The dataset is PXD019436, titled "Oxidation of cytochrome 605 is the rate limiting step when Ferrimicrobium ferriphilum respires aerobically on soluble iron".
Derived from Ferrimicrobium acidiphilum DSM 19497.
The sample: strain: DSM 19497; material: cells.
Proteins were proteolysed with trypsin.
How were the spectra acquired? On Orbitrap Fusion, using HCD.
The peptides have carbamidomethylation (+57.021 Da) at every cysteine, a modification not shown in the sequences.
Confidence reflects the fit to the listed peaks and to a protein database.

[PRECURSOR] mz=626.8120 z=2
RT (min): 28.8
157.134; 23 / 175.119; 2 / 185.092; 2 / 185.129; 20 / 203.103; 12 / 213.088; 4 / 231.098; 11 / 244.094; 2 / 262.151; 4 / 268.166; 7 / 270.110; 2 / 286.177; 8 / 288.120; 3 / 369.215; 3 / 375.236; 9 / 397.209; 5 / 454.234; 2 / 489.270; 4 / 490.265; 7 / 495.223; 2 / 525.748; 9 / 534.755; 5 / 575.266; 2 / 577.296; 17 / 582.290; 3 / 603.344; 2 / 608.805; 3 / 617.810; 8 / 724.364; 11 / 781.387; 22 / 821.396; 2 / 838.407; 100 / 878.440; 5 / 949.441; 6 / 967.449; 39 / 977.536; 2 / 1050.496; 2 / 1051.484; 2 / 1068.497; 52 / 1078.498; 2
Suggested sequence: ALTEGGFSDLSR
ID confidence: firm
Alternatives: -
Modified residues: none
Elemental formula: C53H85N15O20
Calculated mass: 1251.6095 Da
Explained intensity: 93%
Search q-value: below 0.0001
From protein: Phospho-2-dehydro-3-deoxyheptonate aldolase (aroH1, A0A0D8FY20)
Protein positions: 170-181
Species: Ferrimicrobium acidiphilum
Assigned peaks:
157.134; 23 "a2" / 175.119; 2 "y1" / 185.092; 2 "unknown" / 185.129; 20 "b2" / 203.103; 12 "int TE-CO" / 213.088; 4 "int TE-H2O" / 231.098; 11 "int TE" / 244.094; 2 "int EGG" / 262.151; 4 "y2" / 268.166; 7 "b3-H2O" / 270.110; 2 "int TEG-H2O" / 286.177; 8 "b3" / 288.120; 3 "int TEG" / 369.215; 3 "unknown" / 375.236; 9 "y3" / 397.209; 5 "b4-H2O" / 454.234; 2 "b5-H2O" / 489.270; 4 "unknown" / 490.265; 7 "y4" / 495.223; 2 "unknown" / 525.748; 9 "y10-H2O++" / 534.755; 5 "y10++" / 575.266; 2 "unknown" / 577.296; 17 "y5" / 582.290; 3 "y11-H2O++" / 603.344; 2 "unknown" / 608.805; 3 "unknown" / 617.810; 8 "prec-H2O++" / 724.364; 11 "y6" / 781.387; 22 "y7" / 821.396; 2 "unknown" / 838.407; 100 "y8" / 878.440; 5 "unknown" / 949.441; 6 "y9-H2O" / 967.449; 39 "y9" / 977.536; 2 "unknown" / 1050.496; 2 "y10-H2O" / 1051.484; 2 "unknown" / 1068.497; 52 "y10" / 1078.498; 2 "b11"